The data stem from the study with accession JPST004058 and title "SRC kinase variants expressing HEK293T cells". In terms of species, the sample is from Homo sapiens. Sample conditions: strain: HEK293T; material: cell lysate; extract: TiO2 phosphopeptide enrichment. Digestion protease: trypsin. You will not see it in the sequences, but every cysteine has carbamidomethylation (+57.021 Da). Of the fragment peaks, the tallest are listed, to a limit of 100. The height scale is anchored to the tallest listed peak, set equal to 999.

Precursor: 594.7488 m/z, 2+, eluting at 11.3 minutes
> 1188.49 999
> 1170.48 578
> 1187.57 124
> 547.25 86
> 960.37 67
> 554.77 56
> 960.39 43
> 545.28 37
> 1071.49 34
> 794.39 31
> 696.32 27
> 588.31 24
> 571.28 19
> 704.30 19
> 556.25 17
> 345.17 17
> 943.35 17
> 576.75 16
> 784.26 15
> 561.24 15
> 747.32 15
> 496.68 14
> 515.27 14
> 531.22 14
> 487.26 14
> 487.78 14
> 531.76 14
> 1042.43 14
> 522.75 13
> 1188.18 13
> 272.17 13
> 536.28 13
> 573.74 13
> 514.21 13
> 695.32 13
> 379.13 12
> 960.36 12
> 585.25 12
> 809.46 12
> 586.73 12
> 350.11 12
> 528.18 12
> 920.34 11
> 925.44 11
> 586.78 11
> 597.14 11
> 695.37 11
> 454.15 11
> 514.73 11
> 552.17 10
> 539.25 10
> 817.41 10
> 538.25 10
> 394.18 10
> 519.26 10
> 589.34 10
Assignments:
272.17 → y2
588.31 → y4
960.37 → y6
571.28 → y4-NH3
943.35 → y6-NH3
1042.43 → y7-NH3
1188.49 → prec
Call: EVY(+79.97)ECRPR
How sure: 90%
Other candidates: none found
Mods: phosphorylation on Y3 | Molecular formula: C46H74N15O18PS | Precursor mass error: +3.0 ppm | Matched intensity: 43% | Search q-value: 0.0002 | From protein: PMS1 protein homolog 1 (PMS1, P54277) | Residues: 864-871 | Observed mass: 1187.483 Da